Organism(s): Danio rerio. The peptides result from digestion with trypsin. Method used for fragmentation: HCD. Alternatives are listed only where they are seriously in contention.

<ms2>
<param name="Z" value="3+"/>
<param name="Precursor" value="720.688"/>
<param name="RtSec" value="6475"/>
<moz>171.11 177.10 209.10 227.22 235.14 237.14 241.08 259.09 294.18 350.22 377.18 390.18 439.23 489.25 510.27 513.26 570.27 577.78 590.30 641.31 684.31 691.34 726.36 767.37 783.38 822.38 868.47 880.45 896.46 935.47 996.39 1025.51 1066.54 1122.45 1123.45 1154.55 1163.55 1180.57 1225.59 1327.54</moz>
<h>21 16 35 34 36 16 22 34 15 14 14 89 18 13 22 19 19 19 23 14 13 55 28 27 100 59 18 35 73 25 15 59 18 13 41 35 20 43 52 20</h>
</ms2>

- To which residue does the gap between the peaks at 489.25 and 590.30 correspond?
  They sit 101.05 apart, and that matches threonine (T) (residue mass 101.05).

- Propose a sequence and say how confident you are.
  * VIHDNFGIEEALMTTVHAY (prob. 0.99)

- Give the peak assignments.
  GI internal at 171.11 | HA internal at 209.10 | VH internal at 237.14 | EE-H2O internal at 241.08 | EE internal at 259.09 | b3 at 350.22 | y3 at 390.18 | TTVH internal at 439.23 | y4 at 489.25 | b9++ at 513.26 | b10++ at 577.78 | y5 at 590.30 | y6 at 691.34 | b6 at 726.36 | b7 at 783.38 | y7 at 822.38 | a8 at 868.47 | b8 at 896.46 | y8 at 935.47 | b9 at 1025.51 | b10 at 1154.55 | b11 at 1225.59

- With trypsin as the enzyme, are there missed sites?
  The peptide contains none.

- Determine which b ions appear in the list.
  b3, b6, b7, b8, b9, b10 and b11.

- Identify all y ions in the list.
  y3, y4, y5, y6, y7 and y8.

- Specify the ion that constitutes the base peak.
  The peak at m/z 783.38 is assigned to b7, which represents the first 7 residues (VIHDNFG), charge 1+.